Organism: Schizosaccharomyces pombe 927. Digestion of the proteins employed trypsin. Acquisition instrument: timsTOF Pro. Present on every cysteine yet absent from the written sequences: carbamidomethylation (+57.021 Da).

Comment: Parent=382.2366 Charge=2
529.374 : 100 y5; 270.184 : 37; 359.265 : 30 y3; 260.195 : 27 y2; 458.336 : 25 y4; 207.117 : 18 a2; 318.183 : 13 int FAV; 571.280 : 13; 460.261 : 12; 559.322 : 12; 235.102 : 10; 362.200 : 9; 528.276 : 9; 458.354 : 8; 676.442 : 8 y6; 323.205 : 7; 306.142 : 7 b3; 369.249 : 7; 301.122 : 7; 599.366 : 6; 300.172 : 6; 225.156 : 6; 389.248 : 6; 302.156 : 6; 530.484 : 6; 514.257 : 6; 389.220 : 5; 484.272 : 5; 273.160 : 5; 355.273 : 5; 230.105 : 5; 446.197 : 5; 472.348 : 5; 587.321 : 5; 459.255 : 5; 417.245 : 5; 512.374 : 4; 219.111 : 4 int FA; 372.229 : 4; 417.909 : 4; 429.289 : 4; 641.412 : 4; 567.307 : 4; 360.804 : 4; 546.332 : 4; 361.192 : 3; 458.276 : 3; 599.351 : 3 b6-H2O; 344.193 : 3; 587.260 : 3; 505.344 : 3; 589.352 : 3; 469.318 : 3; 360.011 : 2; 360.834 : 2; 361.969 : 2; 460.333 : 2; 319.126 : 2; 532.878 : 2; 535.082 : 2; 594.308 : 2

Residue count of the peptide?
It has 7 residues.

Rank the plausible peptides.
SFAVVIK
Confidence in the match: high, 99%
Lower-ranked matches: none found

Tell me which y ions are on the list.
y2, y3, y4, y5 and y6.

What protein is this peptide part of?
Squalene synthase (erg9, P36596), residues 48 to 54.